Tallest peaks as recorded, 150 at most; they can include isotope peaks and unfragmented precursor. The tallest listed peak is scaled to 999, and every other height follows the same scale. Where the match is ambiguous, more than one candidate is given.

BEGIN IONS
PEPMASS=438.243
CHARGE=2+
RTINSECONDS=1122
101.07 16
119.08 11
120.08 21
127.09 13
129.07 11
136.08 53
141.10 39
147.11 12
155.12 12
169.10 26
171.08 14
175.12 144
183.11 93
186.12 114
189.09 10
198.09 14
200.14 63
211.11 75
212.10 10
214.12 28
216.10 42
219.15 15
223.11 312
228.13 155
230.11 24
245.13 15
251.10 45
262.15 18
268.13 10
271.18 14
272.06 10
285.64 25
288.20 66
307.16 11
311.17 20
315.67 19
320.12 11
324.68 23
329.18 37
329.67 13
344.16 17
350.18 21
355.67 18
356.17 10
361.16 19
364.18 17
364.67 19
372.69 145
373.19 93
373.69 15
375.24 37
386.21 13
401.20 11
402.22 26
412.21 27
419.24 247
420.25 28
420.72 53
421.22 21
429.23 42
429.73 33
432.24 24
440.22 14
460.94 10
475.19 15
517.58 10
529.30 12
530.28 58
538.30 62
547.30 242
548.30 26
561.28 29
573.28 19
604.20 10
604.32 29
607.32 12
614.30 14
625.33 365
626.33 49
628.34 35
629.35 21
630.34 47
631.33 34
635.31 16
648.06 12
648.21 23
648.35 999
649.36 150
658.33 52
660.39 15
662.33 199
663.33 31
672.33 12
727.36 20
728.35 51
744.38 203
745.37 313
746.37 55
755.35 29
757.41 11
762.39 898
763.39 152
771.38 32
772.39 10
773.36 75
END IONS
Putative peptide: INTQMLR
Match probability: 0.99
Alternative assignments: none in contention
Calculated monoisotopic mass: 874.4695 Da
Intensity explained: 65%
Backbone bonds with an ion: 6 of 6
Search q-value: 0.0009
From protein: Zinc-dependent metalloprotease (Celly_0681, F0RBB3)
Protein's organism: Cellulophaga lytica
Residues whose order the peaks leave open: none
Fragment annotation: 101.07 = imm. Q, 175.12 = y1, 198.09 = internal NT-H2O, 200.14 = a2, 211.11 = b2-NH3, 212.10 = internal TQ-H2O, 216.10 = internal NT, 228.13 = b2, 230.11 = internal TQ, 271.18 = y2-NH3, 288.20 = y2, 311.17 = b3-H2O, 315.67 = y5-H2O 2+, 324.68 = y5 2+, 329.18 = b3, 344.16 = internal NTQ, 361.16 = internal TQM, 372.69 = y6-H2O 2+, 373.19 = y6-NH3 2+, 373.69 = y6-NH3 2+ isotope, 402.22 = y3-NH3, 419.24 = y3, 420.25 = y3 isotope, 429.23 = prec-H2O 2+, 429.73 = prec-H2O 2+ isotope, 440.22 = b4-NH3, 529.30 = y4-H2O, 530.28 = y4-NH3, 547.30 = y4, 548.30 = y4 isotope, 630.34 = y5-H2O, 631.33 = y5-NH3, 648.35 = y5, 649.36 = y5 isotope, 744.38 = y6-H2O, 745.37 = y6-NH3, 746.37 = y6-NH3 isotope, 762.39 = y6, 763.39 = y6 isotope

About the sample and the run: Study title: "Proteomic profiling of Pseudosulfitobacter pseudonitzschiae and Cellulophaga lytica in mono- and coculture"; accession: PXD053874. Organisms in this study: Cellulophaga lytica and Pseudosulfitobacter pseudonitzschiae. The study examines how coculture on agar affects the proteomes of the marine bacteria Pseudosulfitobacter pseudonitzschiae SW and Cellulophaga lytica PlyA2, which interact through microbial hitchhiking. Monocultures of each strain and cocultures were grown on rich marine agar, with four biological replicate plates per condition, and analysed by label-free shotgun proteomics. The sample: material: cells from agar colonies; medium: RMAR agar (1.2% agar). The proteins underwent trypsin digestion. Mass spectrometer Orbitrap Exploris 480, fragmentation HCD.